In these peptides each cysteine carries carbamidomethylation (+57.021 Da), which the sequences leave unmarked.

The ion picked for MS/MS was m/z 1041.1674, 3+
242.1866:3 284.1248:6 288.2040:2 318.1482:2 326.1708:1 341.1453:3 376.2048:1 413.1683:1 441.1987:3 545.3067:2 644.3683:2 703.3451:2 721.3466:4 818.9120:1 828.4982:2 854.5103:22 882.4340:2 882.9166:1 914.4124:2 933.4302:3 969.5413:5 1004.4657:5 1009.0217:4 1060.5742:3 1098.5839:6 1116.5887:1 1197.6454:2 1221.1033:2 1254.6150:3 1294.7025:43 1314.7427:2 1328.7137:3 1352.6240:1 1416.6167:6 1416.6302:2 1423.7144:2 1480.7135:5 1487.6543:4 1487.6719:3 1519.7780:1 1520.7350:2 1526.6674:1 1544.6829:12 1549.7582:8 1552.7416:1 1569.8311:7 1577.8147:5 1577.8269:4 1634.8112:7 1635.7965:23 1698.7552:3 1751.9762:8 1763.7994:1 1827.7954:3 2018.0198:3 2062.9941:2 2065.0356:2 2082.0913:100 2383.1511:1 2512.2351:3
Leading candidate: IM[Oxidation]VHSHPDAPEADAGPGEPVEDPIVQELR
Conf.: confident
Modified residues: oxidation on M2 | Elemental formula: C134H209N37O47S | Explained intensity: 44% | Cleavages seen: 15 of 28 | From protein: N-acetylglucosaminyl-diphospho-decaprenol L-rhamnosyltransferase (wbbL2, A0ABY3YWM8) | Protein's organism: Streptomyces rimosus | Neutral mass: 3120.480 Da | Residues whose order the peaks leave open: I1-H6, P7-D8, P10-D13, P16-G17, P23-I24, Q26-E27, L28-R29
Peak labels:
288.2040: y2
545.3067: y4
644.3683: y5
854.5103: y7
969.5413: y8
1098.5839: y9
1197.6454: y10
1294.7025: y11
1577.8147: y14
1634.8112: y15
721.3466: b6
933.4302: b8
1004.4657: b9
1416.6167: b13
1487.6543: b14
1544.6829: b15
1698.7552: b17
1827.7954: b18
914.4124: b18++
2383.1511: y23-H2O
703.3451: b6-H2O
1352.6240: b13-CH4SO
1526.6674: b15-H2O
1763.7994: b18-CH4SO
284.1248: int PDA
326.1708: int EPV
341.1453: int DAGP
413.1683: int DAPE
441.1987: int PVED

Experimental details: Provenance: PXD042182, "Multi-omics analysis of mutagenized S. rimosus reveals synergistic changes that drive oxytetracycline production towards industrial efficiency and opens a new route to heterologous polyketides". Source organism: Streptomyces rimosus subsp. rimosus. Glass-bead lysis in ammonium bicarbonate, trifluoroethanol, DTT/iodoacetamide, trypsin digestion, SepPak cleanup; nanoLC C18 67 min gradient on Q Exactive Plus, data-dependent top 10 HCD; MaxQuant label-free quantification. Recorded for this sample: material: cells. enzyme=trypsin. Charge deconvolution was applied to those fragments whose charge was readable.